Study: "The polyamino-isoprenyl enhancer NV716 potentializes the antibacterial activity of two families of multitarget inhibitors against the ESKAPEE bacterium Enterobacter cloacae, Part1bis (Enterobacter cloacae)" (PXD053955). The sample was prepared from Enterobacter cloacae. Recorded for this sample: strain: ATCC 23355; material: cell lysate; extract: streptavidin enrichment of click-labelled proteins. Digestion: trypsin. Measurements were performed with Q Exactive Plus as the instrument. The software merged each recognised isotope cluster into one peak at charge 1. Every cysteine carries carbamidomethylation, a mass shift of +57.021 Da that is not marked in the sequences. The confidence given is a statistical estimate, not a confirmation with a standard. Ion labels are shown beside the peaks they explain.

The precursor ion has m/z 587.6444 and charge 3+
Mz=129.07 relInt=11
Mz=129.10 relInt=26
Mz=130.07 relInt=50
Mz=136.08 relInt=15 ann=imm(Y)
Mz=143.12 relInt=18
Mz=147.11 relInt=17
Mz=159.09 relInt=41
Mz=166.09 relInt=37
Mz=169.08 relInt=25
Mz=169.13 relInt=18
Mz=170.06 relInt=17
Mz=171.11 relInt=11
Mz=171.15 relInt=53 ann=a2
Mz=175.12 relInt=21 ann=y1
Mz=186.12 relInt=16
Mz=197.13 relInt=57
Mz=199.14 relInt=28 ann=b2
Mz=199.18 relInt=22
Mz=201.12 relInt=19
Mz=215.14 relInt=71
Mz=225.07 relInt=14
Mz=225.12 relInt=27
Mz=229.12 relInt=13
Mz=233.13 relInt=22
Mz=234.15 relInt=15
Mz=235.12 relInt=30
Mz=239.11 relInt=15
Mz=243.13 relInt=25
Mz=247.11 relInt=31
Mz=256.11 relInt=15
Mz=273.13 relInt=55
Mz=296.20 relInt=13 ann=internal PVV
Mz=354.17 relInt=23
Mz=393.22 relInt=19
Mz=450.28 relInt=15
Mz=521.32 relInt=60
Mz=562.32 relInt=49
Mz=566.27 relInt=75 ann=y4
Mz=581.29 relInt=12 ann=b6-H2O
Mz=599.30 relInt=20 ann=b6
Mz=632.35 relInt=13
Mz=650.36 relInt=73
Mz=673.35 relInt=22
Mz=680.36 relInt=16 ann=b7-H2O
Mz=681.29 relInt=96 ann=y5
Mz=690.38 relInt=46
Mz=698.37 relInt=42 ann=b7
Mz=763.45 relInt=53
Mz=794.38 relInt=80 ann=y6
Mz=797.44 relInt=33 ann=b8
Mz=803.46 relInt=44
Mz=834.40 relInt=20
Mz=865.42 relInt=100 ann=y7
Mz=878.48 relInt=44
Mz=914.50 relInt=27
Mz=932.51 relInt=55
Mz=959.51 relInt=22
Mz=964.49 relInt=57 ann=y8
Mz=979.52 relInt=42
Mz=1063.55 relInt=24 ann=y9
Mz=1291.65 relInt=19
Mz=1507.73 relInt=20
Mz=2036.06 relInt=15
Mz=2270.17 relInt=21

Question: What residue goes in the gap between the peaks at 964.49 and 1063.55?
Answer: A difference of 99.06 is observed; it matches valine (V), residue mass 99.07.

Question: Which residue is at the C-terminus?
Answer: Arginine, written R.

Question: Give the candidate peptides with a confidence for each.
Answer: VVTDSPVVVALDYNNR (secure)

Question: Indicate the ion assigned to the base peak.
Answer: m/z 865.42 is assigned as y7, that is, the last 7 residues (ALDYNNR), charge 1+.

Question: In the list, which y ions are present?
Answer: y1, y4, y5, y6, y7, y8 and y9.

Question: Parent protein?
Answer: Orotidine 5'-phosphate decarboxylase (pyrF, A0ABD0BUA1), residues 11 to 26.

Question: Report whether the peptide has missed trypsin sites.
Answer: No.